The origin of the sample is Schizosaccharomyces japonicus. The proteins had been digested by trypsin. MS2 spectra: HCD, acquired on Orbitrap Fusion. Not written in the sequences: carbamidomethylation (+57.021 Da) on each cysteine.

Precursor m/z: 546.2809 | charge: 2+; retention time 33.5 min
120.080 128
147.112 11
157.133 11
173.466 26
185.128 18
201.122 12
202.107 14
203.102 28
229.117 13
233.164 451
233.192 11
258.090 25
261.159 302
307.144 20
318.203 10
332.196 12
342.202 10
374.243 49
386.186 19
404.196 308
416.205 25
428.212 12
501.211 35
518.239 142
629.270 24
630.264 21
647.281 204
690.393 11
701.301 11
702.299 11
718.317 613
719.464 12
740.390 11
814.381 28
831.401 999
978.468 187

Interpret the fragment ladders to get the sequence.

From precursor m/z 546.2809 and charge 2+, the neutral mass comes to 1090.547 Da.

From a start of water plus a proton (19.018), the y ions read from the C-terminal end:
y1 147.112: +128.094 = K
y2 307.144: +160.032 = C(+57.02)
y3 404.196: +97.052 = P
y4 518.239: +114.043 = N
y5 647.281: +129.042 = E
y6 718.317: +71.036 = A
y7 831.401: +113.084 = L/I
y8 978.468: +147.067 = F
Delta mass, final y ion to intact peptide (MH+): 113.09 = L/I

b series, N-terminal end first, starting from the mass of a proton (1.007):
b2 261.159: +260.152 = a gap that could be F + L/I
b3 374.243: +113.084 = L/I

LFLAENPCK is the matched peptide, and its calculated mass is 1090.548 Da. Note that the steps do not separate L from I.

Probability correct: 99%
Labelled peaks:
120.080  immonium F
147.112  y(1)
157.133  int LA-CO
185.128  int LA
233.164  a(2)
258.090  int PC
261.159  b(2)
307.144  y(2)
332.196  int FLA
374.243  b(3)
386.186  y(3)-H2O
404.196  y(3)
416.205  y(7) 2+
428.212  int LAEN
501.211  y(4)-NH3
518.239  y(4)
629.270  y(5)-H2O
647.281  y(5)
718.317  y(6)
814.381  y(7)-NH3
831.401  y(7)
978.468  y(8)